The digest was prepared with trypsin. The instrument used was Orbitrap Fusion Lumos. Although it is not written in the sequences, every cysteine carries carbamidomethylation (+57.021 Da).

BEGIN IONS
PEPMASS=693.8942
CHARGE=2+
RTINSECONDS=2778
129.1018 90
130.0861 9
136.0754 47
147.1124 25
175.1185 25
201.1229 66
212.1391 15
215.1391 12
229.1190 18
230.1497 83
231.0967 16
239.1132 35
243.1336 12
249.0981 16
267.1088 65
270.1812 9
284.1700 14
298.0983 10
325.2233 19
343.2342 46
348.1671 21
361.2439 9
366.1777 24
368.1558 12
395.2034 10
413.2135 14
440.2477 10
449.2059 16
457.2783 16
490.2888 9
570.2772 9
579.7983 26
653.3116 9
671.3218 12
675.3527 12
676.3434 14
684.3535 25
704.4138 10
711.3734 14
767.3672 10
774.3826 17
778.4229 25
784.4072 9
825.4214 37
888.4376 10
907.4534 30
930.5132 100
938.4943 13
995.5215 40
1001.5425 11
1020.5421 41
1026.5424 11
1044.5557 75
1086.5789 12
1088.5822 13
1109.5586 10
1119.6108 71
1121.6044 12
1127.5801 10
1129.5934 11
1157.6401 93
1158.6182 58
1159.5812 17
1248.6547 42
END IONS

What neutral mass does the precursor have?
The expression (m/z − 1.00728) × 2 evaluates to 1385.774 Da.

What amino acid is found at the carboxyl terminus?
Lysine (K).

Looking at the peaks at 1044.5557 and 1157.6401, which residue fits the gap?
gap=113.0844; residue=leucine or isoleucine (L/I); residue mass=113.0841

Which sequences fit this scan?
#1 TKINPETLETIK (99%)

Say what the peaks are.
129.10 → y1-H2O
130.09 → y1-NH3
147.11 → y1
212.14 → b2-H2O
230.15 → b2
325.22 → b3-H2O
343.23 → b3
361.24 → y3
440.25 → b4-NH3
457.28 → b4
490.29 → y4
570.28 → int(PETLE)
671.32 → int(PETLET)
704.41 → y6
930.51 → y8
1026.54 → b9
1044.56 → y9
1127.58 → b10
1157.64 → y10

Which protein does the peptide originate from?
Retinoid isomerohydrolase (RPE65, Q16518), residues 153 to 164.

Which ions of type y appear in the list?
y1, y3, y4, y6, y8, y9 and y10.

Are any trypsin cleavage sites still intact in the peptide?
Yes; the enzyme missed 1, after K2.